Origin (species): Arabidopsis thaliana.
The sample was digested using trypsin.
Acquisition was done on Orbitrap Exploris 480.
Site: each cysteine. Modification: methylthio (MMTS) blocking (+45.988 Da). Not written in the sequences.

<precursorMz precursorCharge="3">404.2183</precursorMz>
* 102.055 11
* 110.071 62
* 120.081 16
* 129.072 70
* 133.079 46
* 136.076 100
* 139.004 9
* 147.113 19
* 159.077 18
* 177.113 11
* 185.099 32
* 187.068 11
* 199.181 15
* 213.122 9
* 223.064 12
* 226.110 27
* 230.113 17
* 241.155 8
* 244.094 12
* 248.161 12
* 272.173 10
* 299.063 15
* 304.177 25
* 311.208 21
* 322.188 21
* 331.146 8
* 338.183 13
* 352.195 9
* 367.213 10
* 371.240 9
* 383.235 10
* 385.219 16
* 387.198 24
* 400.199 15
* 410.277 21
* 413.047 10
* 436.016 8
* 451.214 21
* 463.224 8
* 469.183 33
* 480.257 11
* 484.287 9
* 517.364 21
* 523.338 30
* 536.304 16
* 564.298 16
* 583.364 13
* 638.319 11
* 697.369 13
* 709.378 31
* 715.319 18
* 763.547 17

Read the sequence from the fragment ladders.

For the precursor at m/z 404.2183 in charge state 3+, the neutral mass is 1209.633 Da.

y series, read from the C-terminus, beginning at water plus a proton (19.018):
y1 147.113: +128.095 = K
y2 248.161: +101.048 = T
y3 385.219: +137.058 = H
y4 484.287: +99.068 = V
Remaining mass between the last y ion and MH+: 726.35 = unidentified residues

Here is the b series, read from the N-terminus and starting from a proton (1.007):
b2 304.177: +303.170 = possibly F + R
b3 451.214: +147.037 = M(+15.99)
b4 564.298: +113.084 = L/I

From b 564.298, y 484.287 and the neutral mass: 163.06 = Y

So far the sequence reads <gap 303.170>M[Oxidation]LYVHTK, with masses in place of the unread parts. Read L as L or I.

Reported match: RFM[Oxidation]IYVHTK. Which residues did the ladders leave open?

- RF: calculated 303.170, observed 303.170
The peptide's calculated mass is 1209.633 Da.

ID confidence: 0.99
Peaks accounted for: 110.071 immonium H, 120.081 immonium F, 136.076 immonium Y, 147.113 y(1), 226.110 b(3) 2+, 248.161 y(2), 304.177 b(2), 338.183 int VHT, 367.213 y(3)-H2O, 385.219 y(3), 400.199 int YVH, 451.214 b(3), 484.287 y(4), 536.304 a(4), 564.298 b(4)